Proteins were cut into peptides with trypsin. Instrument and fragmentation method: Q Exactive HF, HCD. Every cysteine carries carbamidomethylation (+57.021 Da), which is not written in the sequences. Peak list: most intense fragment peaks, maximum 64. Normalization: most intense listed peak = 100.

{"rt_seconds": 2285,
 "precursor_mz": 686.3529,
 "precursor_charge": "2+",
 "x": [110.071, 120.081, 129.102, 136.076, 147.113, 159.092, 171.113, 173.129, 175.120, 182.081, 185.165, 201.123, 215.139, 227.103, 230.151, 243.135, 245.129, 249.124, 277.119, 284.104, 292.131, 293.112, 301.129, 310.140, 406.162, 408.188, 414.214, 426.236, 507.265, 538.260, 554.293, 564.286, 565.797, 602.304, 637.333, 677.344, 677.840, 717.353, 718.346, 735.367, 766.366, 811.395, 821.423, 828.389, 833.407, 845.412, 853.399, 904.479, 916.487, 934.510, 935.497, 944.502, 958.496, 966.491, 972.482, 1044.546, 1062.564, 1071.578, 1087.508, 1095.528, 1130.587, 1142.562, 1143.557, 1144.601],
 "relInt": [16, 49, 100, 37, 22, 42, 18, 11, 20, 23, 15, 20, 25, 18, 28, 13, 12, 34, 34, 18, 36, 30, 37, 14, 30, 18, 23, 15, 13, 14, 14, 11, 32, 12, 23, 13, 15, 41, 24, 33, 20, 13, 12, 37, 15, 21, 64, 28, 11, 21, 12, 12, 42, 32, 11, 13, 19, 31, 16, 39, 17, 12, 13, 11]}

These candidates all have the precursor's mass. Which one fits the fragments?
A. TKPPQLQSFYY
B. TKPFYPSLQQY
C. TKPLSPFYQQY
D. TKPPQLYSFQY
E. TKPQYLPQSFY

B, which is TKPFYPSLQQY.

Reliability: firm
Assignments:
imm F: 120.081
imm Y: 136.076
y1: 182.081
b2: 230.151
y2-H2O: 292.131
y2-NH3: 293.112
y2: 310.140
PSLQ internal: 426.236
PSLQQ internal: 554.293
b5: 637.333
parent-H2O 2+: 677.344
parent-NH3 2+: 677.840
b6-NH3: 717.353
y6-NH3: 718.346
y6: 735.367
b7: 821.423
b8-H2O: 916.487
b8: 934.510
b9-H2O: 1044.546
b9: 1062.564
y9: 1142.562
y9 M+1: 1143.557